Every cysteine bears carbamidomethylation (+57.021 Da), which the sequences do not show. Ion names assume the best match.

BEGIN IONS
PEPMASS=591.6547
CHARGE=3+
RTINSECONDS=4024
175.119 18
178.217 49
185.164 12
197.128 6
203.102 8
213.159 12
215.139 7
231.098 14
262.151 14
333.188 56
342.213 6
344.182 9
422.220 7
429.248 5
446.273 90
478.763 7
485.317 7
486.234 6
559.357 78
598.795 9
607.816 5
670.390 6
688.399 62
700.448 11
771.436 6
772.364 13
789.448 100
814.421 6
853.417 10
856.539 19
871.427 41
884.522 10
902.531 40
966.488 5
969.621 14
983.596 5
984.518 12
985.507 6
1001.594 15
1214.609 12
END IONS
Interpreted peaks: 175.119 (y_1) | 185.164 (internal-VL-CO) | 197.128 (internal-LT-H2O) | 203.102 (internal-TE-CO) | 213.159 (internal-VL) | 215.139 (internal-LT) | 231.098 (internal-TE) | 262.151 (y_2) | 333.188 (y_3) | 342.213 (internal-K(+114.04)V) | 344.182 (internal-LTE) | 429.248 (y_4-NH3) | 446.273 (y_4) | 486.234 (internal-NEK(+114.04)) | 559.357 (y_5) | 598.795 (b_11-H2O 2+) | 670.390 (y_6-H2O) | 688.399 (y_6) | 771.436 (y_7-H2O) | 772.364 (b_7) | 789.448 (y_7) | 853.417 (b_8-H2O) | 871.427 (b_8) | 884.522 (y_8-H2O) | 902.531 (y_8) | 983.596 (y_9-H2O) | 984.518 (b_9) | 1001.594 (y_9) | 1214.609 (b_11)
Best match: GAGTNEK(+114.04)VLTEIIASR
Posterior probability: 99%
Close rivals: none close
Modified residues: a diglycine remnant of ubiquitin on K7
Calculated mass: 1771.9428 Da
Precursor mass error: -0.3 ppm
Matched intensity: 83%
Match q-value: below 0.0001

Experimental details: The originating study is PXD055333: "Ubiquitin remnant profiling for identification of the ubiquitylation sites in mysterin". Biological source: Homo sapiens. Sample details: strain: HEK293T; material: cells; genotype: mysterin RZ finger mutant (H4509A) overexpression; extract: K-ε-GG ubiquitin remnant peptide enrichment. For digestion, trypsin was used. Instrument: Orbitrap Fusion Lumos, HCD.